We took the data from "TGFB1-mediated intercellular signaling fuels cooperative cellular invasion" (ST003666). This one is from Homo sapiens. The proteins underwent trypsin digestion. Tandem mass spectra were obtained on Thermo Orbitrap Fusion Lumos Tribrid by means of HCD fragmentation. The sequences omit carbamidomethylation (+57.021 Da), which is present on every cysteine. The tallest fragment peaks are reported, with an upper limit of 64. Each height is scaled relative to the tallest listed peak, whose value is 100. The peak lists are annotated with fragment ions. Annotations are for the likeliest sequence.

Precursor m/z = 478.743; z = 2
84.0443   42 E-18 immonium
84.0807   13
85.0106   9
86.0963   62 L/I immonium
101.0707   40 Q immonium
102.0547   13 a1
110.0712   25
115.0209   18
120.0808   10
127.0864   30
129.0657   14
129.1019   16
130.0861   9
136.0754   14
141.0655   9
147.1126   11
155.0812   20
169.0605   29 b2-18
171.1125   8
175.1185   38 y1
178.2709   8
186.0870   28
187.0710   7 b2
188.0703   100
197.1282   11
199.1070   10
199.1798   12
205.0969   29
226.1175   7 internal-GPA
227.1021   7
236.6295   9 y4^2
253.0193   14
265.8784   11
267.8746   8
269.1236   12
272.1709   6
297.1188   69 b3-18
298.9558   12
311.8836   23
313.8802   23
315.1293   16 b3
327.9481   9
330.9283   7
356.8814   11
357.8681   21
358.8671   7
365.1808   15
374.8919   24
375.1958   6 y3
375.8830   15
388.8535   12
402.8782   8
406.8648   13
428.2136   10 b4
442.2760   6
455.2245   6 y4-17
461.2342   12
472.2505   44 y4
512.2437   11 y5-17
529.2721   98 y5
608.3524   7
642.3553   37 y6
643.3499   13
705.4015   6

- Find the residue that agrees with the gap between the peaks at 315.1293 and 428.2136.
  Peak-to-peak difference 113.0843; matches leucine or isoleucine (L/I), residue mass 113.0841.

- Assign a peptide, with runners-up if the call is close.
  EGQLGPAER
Match probability: 0.99

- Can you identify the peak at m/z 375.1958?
  The peak at m/z 375.1958 comes from y3, that is, the last 3 residues (AER), charge 1+.

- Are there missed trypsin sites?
  None were missed.

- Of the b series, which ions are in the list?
  b2, b3 and b4.

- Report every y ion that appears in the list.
  y1, y3, y4, y5 and y6.